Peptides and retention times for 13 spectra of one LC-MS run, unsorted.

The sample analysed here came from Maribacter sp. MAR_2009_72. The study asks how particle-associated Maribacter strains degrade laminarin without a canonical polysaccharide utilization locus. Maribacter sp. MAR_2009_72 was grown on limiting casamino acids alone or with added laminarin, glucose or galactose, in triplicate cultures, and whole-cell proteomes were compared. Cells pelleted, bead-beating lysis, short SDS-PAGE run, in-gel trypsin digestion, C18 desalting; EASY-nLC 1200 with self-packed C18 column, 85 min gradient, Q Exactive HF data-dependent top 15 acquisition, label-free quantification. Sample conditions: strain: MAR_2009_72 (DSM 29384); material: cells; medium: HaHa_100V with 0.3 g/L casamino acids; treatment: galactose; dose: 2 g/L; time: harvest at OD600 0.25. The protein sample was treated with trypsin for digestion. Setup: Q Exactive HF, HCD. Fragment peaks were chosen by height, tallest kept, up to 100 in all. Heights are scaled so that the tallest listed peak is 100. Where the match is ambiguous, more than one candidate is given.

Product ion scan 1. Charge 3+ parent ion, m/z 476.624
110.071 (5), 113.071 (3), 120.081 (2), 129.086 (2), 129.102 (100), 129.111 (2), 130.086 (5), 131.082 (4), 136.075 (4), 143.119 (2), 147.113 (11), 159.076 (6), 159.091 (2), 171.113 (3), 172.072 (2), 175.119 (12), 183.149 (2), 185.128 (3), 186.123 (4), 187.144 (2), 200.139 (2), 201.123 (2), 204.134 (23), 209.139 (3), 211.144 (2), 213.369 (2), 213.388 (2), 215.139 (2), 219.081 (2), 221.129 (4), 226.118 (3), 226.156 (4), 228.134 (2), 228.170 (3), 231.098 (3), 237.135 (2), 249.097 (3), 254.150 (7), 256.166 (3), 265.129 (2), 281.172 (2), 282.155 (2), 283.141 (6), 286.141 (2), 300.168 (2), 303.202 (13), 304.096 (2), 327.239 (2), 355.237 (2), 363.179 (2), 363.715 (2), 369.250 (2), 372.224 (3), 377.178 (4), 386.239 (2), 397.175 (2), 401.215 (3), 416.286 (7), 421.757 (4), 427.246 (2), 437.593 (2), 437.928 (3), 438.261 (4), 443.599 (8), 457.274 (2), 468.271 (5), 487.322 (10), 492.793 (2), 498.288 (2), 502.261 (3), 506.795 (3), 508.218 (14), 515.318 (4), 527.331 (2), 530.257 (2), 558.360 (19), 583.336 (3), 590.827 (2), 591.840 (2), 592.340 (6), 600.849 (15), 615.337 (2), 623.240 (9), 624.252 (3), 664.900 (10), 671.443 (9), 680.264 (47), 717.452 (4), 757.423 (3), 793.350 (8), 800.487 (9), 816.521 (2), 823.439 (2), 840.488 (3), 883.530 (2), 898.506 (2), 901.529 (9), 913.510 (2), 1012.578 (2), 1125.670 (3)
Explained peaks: y1-H2O 129.10, y2 204.13, y6 558.36, y12²⁺ 600.85, y3 303.20, y1 147.11, y5 487.32, y13²⁺ 664.90, y9 901.53, y7 671.44, y8 800.49, y13³⁺ 443.60, y4 416.29, y12-NH3²⁺ 592.34, y1-NH3 130.09, y2-H2O 186.12, y10²⁺ 515.32, internal IAA 256.17, b11 1125.67, b10²⁺ 506.80, b2 228.17, b7 757.42, internal GNKT 401.22, b2-NH3 211.14, b5 527.33, internal IAAL 369.25, b10 1012.58, y9-H2O 883.53, y12-H2O²⁺ 591.84, internal KGN 300.17, b8-NH3²⁺ 427.25
Putative peptide: VKGNKTEIAALVGK (near certain)
RT: 26.3 min

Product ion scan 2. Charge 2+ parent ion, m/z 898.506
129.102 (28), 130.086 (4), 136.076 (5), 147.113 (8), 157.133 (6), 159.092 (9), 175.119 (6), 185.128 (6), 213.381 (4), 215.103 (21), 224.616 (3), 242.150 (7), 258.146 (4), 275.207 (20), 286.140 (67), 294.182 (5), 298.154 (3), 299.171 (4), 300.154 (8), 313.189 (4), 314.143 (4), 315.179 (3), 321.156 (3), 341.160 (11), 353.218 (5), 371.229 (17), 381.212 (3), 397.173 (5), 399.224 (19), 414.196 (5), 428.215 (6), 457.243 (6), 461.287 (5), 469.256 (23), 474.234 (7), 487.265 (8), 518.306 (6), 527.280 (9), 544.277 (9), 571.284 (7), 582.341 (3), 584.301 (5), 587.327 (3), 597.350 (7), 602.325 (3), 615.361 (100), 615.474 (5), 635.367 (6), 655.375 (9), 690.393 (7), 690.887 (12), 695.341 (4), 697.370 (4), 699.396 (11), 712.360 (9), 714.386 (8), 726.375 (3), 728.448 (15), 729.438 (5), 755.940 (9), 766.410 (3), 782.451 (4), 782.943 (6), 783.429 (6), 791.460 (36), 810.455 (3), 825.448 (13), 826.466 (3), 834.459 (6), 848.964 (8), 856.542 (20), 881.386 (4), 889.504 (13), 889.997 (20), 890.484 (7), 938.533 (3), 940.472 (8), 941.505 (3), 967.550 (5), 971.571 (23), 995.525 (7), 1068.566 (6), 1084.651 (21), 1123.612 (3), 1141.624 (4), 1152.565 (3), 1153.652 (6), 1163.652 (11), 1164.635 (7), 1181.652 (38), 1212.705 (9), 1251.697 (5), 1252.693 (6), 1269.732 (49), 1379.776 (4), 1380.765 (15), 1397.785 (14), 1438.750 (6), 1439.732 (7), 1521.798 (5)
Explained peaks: y5 615.36, b3 286.14, y11 1269.73, b11 1181.65, y14²⁺ 791.46, y1-H2O 129.10, internal PGWK 469.26, y8 971.57, b2 215.10, y9 1084.65, parent-NH3²⁺ 890.00, y7 856.54, y2 275.21, b4 399.22, a4 371.23, y12-NH3 1380.77, y6 728.45, y12 1397.79, parent-H2O²⁺ 889.50, b8 825.45, y12-NH3²⁺ 690.89, internal PGW 341.16, b11-H2O 1163.65, y12²⁺ 699.40, y13²⁺ 755.94, y10 1212.71, b5 527.28, W immonium 159.09, b7 712.36, y1 147.11, b9 940.47, internal DAL 300.15, y15²⁺ 848.96, y12-H2O²⁺ 690.39, internal LQ 242.15, b11-NH3 1164.64, internal AL-CO 157.13, internal AL 185.13, internal DALQ 428.22, y11²⁺ 635.37, a11 1153.65, y4 518.31, y11-NH3 1252.69, b10 1068.57, y14-NH3²⁺ 782.94, b6 584.30, b14 1521.80, y3 461.29, internal GQID 414.20, internal ALQ 313.19, b7-NH3 695.34, internal LQG 299.17, a3 258.15, internal QGQ 314.14, y12-H2O 1379.78, y1-NH3 130.09, y14-H2O²⁺ 782.45, b4-H2O 381.21, internal WK 315.18
Putative peptide: VDALQGQIDKLPGWKK (near certain)
RT: 48.5 min

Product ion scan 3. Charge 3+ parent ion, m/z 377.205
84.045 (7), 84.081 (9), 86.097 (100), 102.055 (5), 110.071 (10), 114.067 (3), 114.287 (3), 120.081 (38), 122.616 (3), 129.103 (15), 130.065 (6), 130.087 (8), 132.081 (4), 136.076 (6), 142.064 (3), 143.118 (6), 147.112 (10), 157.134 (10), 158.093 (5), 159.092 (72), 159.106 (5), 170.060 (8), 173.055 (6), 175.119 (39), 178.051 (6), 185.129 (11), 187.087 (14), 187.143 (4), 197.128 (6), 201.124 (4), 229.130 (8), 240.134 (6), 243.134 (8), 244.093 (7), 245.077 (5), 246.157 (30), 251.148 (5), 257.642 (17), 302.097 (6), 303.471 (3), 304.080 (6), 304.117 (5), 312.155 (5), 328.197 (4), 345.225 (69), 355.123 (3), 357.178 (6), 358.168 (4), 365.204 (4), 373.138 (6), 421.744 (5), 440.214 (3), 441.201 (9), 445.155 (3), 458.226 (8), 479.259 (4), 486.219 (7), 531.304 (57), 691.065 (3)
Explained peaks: L/I immonium 86.10, W immonium 159.09, y3 345.23, y4 531.30, y1 175.12, y2 246.16, y4-NH3²⁺ 257.64, b2 185.13, a2 157.13, internal EL 243.13, y2-NH3 229.13, a5 458.23, internal AGD 244.09, E-H2O immonium 84.05, b5 486.22, b4 357.18, internal GD 173.06, internal GDE 302.10, internal AGDE 373.14, internal DE 245.08, y1-NH3 158.09, E immonium 102.06, y3-NH3 328.20
Putative peptide: LAGDELWVAR (near certain)
RT: 53.2 min

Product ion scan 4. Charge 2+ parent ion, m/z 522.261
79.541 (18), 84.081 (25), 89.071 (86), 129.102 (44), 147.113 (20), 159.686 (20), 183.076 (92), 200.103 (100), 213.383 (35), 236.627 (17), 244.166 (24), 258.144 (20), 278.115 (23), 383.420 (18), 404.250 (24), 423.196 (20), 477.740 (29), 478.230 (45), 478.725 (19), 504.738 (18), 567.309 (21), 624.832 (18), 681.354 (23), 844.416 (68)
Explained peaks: b2 200.10, b2-NH3 183.08, y6 844.42, y7-NH3²⁺ 478.23, y1-H2O 129.10, y7-H2O²⁺ 477.74, K-NH3 immonium 84.08, y3 404.25, internal YN 278.12, y5 681.35, y4 567.31, y2-H2O 258.14, y1 147.11
Putative peptide: AQYNYKEK (near certain)
RT: 11.2 min

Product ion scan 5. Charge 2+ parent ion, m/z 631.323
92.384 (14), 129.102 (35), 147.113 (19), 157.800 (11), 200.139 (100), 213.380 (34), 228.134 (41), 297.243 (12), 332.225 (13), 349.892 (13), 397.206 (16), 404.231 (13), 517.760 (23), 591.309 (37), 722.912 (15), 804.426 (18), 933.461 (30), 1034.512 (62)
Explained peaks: a2 200.14, y10 1034.51, b2 228.13, y6 591.31, y1-H2O 129.10, y9 933.46, y10²⁺ 517.76, y1 147.11, y8 804.43, y3 332.23
Putative peptide: NLTENVGSDKGK (near certain)
RT: 15.9 min

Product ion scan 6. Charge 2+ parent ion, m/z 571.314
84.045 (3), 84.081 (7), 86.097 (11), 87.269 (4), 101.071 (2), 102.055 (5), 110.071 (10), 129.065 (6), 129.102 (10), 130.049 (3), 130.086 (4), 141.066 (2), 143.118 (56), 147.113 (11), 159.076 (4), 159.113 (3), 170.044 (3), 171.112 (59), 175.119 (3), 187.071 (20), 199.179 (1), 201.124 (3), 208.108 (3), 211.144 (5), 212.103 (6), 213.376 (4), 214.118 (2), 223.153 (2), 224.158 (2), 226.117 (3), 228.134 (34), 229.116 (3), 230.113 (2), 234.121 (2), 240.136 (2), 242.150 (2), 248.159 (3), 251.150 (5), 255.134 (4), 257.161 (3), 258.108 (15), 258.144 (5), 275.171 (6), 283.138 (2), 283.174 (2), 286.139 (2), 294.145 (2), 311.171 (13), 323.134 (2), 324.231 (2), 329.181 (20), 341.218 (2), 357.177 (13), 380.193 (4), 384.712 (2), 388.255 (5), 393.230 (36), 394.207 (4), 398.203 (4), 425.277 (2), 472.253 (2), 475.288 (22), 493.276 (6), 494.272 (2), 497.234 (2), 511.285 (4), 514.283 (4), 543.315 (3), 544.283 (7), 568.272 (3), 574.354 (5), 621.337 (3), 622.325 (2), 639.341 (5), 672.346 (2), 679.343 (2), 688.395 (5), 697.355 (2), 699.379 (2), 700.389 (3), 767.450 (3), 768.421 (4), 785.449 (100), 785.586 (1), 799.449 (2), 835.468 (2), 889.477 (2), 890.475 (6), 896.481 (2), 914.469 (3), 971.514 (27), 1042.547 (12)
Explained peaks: y7 785.45, b2 171.11, a2 143.12, y7²⁺ 393.23, b3 228.13, y9 971.51, y4 475.29, a4 329.18, internal GE 187.07, internal AGE 258.11, b4 357.18, internal PNV 311.17, y10 1042.55, L/I immonium 86.10, y1 147.11, y1-H2O 129.10, K-NH3 immonium 84.08, internal PN 212.10, y2 275.17, internal AG 129.07, y2-NH3 258.14, y5 574.35, y6 688.40, E immonium 102.06, internal PNVSIQ 639.34, y3 388.26, y1-NH3 130.09, internal GE-CO 159.08, y7-NH3 768.42, internal PNVS 398.20, internal PNVSI 511.29, y2-H2O 257.16, b6 568.27, E-H2O immonium 84.05, internal SI 201.12, Q immonium 101.07, y7-NH3²⁺ 384.71, internal IQ 242.15, internal NV 214.12, y8-H2O 896.48
Putative peptide: VAGEPNVSIQK (near certain)
RT: 27.4 min

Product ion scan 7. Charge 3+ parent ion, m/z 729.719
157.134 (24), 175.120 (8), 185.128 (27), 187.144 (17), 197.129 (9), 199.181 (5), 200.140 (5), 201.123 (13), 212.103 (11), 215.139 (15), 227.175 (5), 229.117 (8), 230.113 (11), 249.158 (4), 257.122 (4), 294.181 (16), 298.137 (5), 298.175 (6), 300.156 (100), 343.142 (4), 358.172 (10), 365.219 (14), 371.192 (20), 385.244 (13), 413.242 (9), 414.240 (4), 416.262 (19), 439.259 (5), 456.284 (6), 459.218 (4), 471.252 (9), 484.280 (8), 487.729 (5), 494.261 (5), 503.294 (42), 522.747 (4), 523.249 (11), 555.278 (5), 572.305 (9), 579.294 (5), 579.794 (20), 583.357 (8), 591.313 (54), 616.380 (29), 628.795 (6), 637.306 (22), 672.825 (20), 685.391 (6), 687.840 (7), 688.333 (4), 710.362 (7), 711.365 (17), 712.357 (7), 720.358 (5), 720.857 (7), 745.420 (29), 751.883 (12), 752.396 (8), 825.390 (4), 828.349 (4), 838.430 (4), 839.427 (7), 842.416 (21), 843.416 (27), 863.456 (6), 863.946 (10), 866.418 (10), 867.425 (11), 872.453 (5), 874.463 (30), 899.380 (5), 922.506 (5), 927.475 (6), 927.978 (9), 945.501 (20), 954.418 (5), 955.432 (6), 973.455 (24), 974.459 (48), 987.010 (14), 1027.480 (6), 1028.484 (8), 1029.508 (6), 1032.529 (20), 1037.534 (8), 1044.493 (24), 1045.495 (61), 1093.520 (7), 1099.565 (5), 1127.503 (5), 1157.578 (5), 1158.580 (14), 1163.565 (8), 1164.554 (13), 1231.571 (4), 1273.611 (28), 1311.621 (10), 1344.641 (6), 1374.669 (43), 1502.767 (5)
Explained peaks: y13 1374.67, y5 503.29, y8 874.46, y6 616.38, y7 745.42, y10 1032.53, y9 945.50, y4 416.26, a2 187.14, b2 215.14, y18²⁺ 987.01, y14²⁺ 751.88, internal TQQ 358.17, y16-NH3²⁺ 863.95, b2-H2O 197.13, b5 572.31, y17-NH3²⁺ 927.98, y1 175.12, y11 1163.57, y19²⁺ 1037.53, y13²⁺ 687.84, b6 685.39, b3-H2O 298.18, y16-H2O²⁺ 863.46, y16²⁺ 872.45, y14 1502.77, b5-NH3 555.28, internal PNM 343.14, internal TTQQ 459.22
Putative peptide: ITTQQLKPNMSAEELSGALR (near certain)
RT: 48.2 min

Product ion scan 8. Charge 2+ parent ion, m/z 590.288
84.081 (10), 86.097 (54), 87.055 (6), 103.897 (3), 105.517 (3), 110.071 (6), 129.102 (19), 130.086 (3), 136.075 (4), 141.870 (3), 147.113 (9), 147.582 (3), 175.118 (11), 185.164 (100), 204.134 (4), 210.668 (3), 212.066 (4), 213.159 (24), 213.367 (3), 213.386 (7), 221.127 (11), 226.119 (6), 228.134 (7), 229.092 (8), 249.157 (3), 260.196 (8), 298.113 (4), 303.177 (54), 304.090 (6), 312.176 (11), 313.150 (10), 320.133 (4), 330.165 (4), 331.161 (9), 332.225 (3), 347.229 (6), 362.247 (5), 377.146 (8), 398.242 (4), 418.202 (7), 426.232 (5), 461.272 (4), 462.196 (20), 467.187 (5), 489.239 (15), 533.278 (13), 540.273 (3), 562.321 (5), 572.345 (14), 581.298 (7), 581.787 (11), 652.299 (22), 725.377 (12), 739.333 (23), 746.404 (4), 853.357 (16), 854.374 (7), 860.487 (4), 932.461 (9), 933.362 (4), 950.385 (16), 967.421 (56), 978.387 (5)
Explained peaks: a2 185.16, y8 967.42, L/I immonium 86.10, y2 303.18, b2 213.16, y6 739.33, y5 652.30, y8-NH3 950.39, y4 489.24, y1 175.12, internal NN 229.09, y3 418.20, internal IN 228.13, N immonium 87.06, Y immonium 136.08
Putative peptide: VINNSYADQR (very likely)
RT: 21.1 min

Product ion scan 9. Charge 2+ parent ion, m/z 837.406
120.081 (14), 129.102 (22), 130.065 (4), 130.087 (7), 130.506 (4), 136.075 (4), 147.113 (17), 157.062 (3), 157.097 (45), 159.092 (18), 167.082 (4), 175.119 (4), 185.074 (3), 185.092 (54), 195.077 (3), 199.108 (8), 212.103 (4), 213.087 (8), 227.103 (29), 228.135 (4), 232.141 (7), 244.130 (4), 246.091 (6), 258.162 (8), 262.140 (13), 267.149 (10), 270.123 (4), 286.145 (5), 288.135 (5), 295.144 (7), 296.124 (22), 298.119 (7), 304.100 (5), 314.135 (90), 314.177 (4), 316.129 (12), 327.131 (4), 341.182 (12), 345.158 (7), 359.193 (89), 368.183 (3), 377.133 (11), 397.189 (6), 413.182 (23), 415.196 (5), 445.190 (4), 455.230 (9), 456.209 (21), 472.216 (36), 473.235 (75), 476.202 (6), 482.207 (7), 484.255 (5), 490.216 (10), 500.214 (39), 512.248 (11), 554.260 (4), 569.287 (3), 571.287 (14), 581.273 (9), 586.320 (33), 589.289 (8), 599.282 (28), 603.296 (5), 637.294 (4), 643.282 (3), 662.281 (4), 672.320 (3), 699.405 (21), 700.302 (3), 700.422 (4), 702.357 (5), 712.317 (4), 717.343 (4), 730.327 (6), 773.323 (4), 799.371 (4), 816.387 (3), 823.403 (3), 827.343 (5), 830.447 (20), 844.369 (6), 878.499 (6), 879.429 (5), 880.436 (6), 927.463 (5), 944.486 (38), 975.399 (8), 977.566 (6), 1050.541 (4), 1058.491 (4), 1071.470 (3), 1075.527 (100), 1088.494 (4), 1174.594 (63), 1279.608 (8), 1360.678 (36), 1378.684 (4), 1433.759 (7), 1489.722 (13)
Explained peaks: y9 1075.53, b3 314.14, y3 359.19, y4 473.24, y10 1174.59, b2 185.09, a2 157.10, b4 500.21, y8 944.49, y11 1360.68, a4 472.22, y5 586.32, internal PE 227.10, b5 599.28, internal PEW 413.18, y1-H2O 129.10, b3-H2O 296.12, y6 699.41, y4-NH3 456.21, y7 830.45, W immonium 159.09, y1 147.11, a5 571.29, y2 262.14, y12 1489.72, internal EW 316.13, y3-H2O 341.18, internal PEWV 512.25, internal MNM 377.13, internal MNMI 490.22, y4-H2O 455.23, b5-H2O 581.27, b8 975.40, internal PE-CO 199.11, internal PD 213.09, y1-NH3 130.09, b4-H2O 482.21, internal EW-H2O 298.12, internal VMN 345.16, b6 730.33, internal VMNM 476.20, b7 844.37, internal MN 246.09, internal EWV-H2O 397.19, b7-NH3 827.34, internal EW-CO 288.14, internal EWV 415.20, y8-NH3 927.46, internal NP 212.10, b6-H2O 712.32, b9 1088.49, internal NPD 327.13, y2-H2O 244.13, b2-H2O 167.08, y9-NH3 1058.49, internal IN 228.14, b9-NH3 1071.47, y5-NH3 569.29
Putative peptide: SPEWVMNMIINPDK (near certain)
RT: 74.0 min

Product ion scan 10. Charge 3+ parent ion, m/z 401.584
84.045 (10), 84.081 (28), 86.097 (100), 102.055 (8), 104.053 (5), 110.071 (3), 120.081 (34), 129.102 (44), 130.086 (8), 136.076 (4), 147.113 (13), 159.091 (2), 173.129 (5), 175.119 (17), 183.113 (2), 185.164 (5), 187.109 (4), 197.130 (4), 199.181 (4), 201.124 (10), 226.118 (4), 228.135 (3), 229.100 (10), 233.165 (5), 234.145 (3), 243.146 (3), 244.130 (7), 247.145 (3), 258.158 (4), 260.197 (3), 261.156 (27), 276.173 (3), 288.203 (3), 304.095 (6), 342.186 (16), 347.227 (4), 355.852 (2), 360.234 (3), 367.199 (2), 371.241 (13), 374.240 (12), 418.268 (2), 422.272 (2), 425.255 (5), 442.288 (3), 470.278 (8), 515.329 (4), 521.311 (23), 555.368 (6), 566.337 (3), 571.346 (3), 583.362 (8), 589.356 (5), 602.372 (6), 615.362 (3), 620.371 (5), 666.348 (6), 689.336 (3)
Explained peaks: L/I immonium 86.10, y1-H2O 129.10, F immonium 120.08, K-NH3 immonium 84.08, y2 261.16, y4 521.31, internal IPM 342.19, y1 147.11, y3 374.24, internal PM 229.10, b4 470.28, b5 583.36, y1-NH3 130.09, y2-NH3 244.13, a5 555.37, y5 620.37, M immonium 104.05, a4 442.29, b5-NH3 566.34, internal VF 247.15, internal IN 228.14, y2-H2O 243.15
Putative peptide: KIPMLVFINK (near certain)
RT: 53.3 min

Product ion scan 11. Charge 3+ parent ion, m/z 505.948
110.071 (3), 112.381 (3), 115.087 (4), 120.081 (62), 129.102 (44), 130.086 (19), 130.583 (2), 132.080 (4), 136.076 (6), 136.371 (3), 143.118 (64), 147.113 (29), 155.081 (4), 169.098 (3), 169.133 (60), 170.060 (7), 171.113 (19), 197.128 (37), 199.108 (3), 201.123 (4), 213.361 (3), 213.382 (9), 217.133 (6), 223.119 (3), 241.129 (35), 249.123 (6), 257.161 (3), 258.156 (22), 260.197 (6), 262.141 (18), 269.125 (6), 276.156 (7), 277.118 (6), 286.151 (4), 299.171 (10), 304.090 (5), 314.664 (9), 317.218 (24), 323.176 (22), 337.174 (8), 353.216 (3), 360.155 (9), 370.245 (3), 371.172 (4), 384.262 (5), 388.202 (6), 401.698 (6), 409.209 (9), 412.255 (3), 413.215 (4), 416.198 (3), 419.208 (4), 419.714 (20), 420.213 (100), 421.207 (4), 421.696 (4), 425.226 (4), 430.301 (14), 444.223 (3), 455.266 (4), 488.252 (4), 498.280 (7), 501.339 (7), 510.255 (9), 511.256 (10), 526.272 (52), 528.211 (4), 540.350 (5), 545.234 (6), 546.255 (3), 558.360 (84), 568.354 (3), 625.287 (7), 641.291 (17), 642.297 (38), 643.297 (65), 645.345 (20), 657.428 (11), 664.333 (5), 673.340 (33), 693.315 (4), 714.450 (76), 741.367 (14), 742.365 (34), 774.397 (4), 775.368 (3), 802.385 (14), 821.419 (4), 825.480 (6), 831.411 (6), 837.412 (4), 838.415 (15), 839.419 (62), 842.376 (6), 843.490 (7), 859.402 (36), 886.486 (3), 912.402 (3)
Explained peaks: y6 558.36, y8 714.45, F immonium 120.08, b5 526.27, y1-H2O 129.10, b8 859.40, b2-NH3 241.13, b6 673.34, y1 147.11, y3 317.22, b2 258.16, a6 645.35, y1-NH3 130.09, y4 430.30, b7 802.39, y7 657.43, internal GALG 299.17, b6²⁺ 337.17, a5 498.28, y9 843.49, y5 501.34, a8 831.41, internal PGNFE 545.23, y9-H2O 825.48, y2 260.20, internal PGN 269.13, b8-NH3 842.38, b7²⁺ 401.70, internal RPGN 425.23, b8-NH3²⁺ 421.70
Putative peptide: TRPGNFEGVGALGLK (near certain)
RT: 42.5 min

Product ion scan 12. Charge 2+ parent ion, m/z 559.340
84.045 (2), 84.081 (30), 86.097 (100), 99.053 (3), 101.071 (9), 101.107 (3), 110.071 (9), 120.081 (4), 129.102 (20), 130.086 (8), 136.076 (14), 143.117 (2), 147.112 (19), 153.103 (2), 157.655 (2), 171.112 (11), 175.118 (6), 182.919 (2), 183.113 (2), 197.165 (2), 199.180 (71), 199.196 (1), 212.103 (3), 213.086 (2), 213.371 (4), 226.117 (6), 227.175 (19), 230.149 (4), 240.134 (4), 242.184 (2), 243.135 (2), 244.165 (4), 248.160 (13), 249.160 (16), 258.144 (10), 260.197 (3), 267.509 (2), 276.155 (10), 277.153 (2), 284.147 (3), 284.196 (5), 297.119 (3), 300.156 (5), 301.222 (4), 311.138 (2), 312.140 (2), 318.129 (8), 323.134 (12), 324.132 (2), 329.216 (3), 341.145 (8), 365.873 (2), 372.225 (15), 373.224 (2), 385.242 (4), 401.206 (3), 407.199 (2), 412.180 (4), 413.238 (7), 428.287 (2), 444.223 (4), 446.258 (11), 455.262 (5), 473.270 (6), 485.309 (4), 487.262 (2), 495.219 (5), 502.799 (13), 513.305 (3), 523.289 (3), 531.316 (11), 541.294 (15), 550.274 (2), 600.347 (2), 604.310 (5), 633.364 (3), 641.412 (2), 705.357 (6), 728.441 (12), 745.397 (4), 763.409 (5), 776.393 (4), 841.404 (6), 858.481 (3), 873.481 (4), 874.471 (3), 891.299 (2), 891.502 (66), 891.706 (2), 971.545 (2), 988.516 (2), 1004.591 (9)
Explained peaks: L/I immonium 86.10, a2 199.18, y7 891.50, K-NH3 immonium 84.08, y1-H2O 129.10, y1 147.11, b2 227.18, internal IY-CO 249.16, b3-H2O 372.23, Y immonium 136.08, y8²⁺ 502.80, y6 728.44, y7²⁺ 446.26, y8 1004.59, Q immonium 101.07, y1-NH3 130.09, internal PQ 226.12, y4 485.31, y7-H2O 873.48, b7 858.48, y7-NH3 874.47, y2 260.20, b5 633.36, K immonium 101.11, y5 641.41, Q-NH3 immonium 84.05, internal IY 277.15
Putative peptide: IIYSRPQLK (near certain)
RT: 25.3 min

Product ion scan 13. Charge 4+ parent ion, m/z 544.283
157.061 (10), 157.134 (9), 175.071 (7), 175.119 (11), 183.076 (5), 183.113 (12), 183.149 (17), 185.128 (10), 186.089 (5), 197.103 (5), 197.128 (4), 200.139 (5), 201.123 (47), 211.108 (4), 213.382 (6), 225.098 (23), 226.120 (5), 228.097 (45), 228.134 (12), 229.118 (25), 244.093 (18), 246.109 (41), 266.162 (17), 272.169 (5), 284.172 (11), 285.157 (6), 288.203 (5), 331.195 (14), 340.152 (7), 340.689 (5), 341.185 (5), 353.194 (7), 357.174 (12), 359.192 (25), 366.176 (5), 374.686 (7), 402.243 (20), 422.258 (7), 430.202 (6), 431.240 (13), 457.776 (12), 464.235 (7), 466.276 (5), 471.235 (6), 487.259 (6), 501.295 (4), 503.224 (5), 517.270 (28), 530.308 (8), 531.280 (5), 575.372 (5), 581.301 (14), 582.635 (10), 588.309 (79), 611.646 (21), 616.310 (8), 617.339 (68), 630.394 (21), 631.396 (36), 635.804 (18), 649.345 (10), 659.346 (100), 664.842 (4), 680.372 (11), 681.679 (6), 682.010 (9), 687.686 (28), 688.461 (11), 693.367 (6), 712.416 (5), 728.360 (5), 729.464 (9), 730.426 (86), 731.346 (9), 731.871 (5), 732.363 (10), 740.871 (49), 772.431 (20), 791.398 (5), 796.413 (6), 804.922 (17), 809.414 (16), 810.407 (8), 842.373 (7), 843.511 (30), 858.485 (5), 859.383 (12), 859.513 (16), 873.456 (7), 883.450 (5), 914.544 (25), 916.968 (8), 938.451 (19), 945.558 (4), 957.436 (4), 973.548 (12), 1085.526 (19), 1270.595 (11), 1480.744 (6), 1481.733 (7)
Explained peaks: y12²⁺ 740.87, a2 201.12, y17³⁺ 687.69, b2 229.12, y15³⁺ 611.65, y8 1085.53, y7 938.45, y10²⁺ 635.80, y13²⁺ 804.92, y6 809.41, y10 1270.60, y5 680.37, y14³⁺ 582.64, y16³⁺ 649.35, y12-NH3²⁺ 732.36, y15²⁺ 916.97, internal SHK 353.19, y14²⁺ 873.46, y12 1480.74, y13-NH3²⁺ 796.41, y16⁴⁺ 487.26, y6-H2O 791.40, y5²⁺ 340.69, y12-H2O²⁺ 731.87, internal ISHK 466.28, b2-H2O 211.11
Putative peptide: IDISHKPIGQFEETRFEK (very likely)
RT: 40.3 min